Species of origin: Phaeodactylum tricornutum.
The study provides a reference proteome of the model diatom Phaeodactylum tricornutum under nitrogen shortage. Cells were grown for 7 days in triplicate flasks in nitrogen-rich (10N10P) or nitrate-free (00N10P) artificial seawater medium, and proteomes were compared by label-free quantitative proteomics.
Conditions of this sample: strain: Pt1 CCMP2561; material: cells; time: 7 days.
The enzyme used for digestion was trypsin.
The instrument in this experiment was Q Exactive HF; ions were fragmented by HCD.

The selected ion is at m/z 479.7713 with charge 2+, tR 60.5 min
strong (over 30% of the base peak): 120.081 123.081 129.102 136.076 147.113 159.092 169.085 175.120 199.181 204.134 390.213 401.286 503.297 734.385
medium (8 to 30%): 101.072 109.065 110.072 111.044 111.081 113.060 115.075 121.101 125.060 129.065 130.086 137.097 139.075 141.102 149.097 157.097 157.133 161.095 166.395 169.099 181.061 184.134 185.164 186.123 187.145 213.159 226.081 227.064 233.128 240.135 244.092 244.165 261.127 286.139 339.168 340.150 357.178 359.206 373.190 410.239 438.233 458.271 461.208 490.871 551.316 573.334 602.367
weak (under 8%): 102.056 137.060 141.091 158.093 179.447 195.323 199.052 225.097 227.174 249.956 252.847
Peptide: QDLVLWGK
Conf.: secure, 99%
Modifications: none; Molecular formula: C45H71N11O12; Monoisotopic mass: 957.5284 Da; Precursor error: -0.3 ppm; Matched intensity: 36%; Order taken from the database: Q1-D2
Assigned peaks:
101.07	a1
129.10	y1-H2O
130.09	y1-NH3
147.11	y1
159.09	imm(W)
186.12	y2-H2O
204.13	y2
226.08	b2-H2O
227.06	b2-NH3
244.09	b2
339.17	b3-H2O
340.15	b3-NH3
357.18	b3
373.19	y3-NH3
390.21	y3
438.23	b4-H2O
503.30	y4
551.32	b5-H2O
602.37	y5